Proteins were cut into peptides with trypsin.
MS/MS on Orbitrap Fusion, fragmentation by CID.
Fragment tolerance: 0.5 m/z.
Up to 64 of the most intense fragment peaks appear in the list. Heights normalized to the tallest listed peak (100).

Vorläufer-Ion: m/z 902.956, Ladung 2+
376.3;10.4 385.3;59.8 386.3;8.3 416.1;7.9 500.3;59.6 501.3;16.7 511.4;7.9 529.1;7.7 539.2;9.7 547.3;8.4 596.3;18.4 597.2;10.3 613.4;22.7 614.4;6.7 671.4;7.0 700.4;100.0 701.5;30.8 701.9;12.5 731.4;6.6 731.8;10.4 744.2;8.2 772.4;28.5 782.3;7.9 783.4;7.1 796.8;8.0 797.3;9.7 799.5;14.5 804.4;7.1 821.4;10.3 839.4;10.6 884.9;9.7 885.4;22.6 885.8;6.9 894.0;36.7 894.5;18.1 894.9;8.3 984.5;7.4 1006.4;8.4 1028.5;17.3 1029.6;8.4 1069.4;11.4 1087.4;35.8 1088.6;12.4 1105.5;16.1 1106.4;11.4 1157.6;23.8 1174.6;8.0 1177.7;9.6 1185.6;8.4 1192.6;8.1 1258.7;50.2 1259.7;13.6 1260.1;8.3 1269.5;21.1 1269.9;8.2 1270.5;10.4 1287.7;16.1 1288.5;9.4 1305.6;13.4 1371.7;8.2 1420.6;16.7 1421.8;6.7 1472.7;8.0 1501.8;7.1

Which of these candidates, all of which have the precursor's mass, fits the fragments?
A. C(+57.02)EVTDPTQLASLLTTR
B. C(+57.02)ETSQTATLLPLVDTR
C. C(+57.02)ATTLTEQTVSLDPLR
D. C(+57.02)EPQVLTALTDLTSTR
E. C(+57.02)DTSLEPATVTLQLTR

It's C: C(+57.02)ATTLTEQTVSLDPLR. b and y ions matched: 2 for A, 2 for B, 16 for C, 2 for D and 5 for E.

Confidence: 99%
Fragment assignments: 385.3 = y3 | 386.3 = y3 isotope | 416.1 = b4-H2O | 500.3 = y4 | 501.3 = y4 isotope | 529.1 = b5-H2O | 547.3 = b5 | 596.3 = y5-NH3 | 613.4 = y5 | 614.4 = y5 isotope | 700.4 = y6 | 701.5 = y6 isotope | 782.3 = y7-NH3 | 799.5 = y7 | 894.0 = precursor-H2O++ | 1006.4 = b9 | 1028.5 = y9 | 1029.6 = y9 isotope | 1105.5 = b10 | 1106.4 = b10 isotope | 1157.6 = y10 | 1174.6 = b11-H2O | 1192.6 = b11 | 1258.7 = y11 | 1259.7 = y11 isotope | 1287.7 = b12-H2O | 1288.5 = b12-H2O isotope | 1305.6 = b12 | 1371.7 = y12 | 1420.6 = b13 | 1421.8 = b13 isotope | 1472.7 = y13